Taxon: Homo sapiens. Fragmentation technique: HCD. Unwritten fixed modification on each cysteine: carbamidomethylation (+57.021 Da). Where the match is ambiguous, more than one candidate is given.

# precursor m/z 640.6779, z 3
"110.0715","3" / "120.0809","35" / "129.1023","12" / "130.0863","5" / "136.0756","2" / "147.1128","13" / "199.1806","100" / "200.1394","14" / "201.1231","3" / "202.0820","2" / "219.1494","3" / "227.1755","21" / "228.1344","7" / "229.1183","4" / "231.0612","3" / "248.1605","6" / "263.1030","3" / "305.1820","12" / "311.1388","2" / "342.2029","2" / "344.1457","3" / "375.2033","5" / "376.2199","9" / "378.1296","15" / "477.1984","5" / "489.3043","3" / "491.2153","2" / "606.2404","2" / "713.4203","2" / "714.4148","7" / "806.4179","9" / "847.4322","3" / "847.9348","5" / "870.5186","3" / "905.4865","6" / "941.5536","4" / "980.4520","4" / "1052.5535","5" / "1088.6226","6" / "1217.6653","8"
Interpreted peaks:
  147.1128 y1
  248.1605 y2
  305.1820 y3
  376.2199 y4
  489.3043 y5
  714.4148 y7
  870.5186 y8
  941.5536 y9
  1088.6226 y10
  1217.6653 y11
  847.4322 y15++
  227.1755 b2
  342.2029 b3
  129.1023 y1-H2O
  130.0863 y1-NH3
  199.1806 a2
  201.1231 ID-CO internal
  229.1183 ID internal
  231.0612 DD internal
  263.1030 DF internal
  344.1457 IDD internal
  378.1296 DDF internal
  477.1984 DDFV internal
  491.2153 IDDF internal
  120.0809 imm(F)
  847.9348 y15++ isotope
Proposed peptide: LIDDFVEFARPQIAGTK (99%)
Formula: C88H138N22O26
Matched intensity: 81%
Protein match: DCN1-like protein 1 (DCUN1D1, Q96GG9)
Position in protein: 239-255
Protein's organism: Homo sapiens
Precursor neutral mass: 1919.012 Da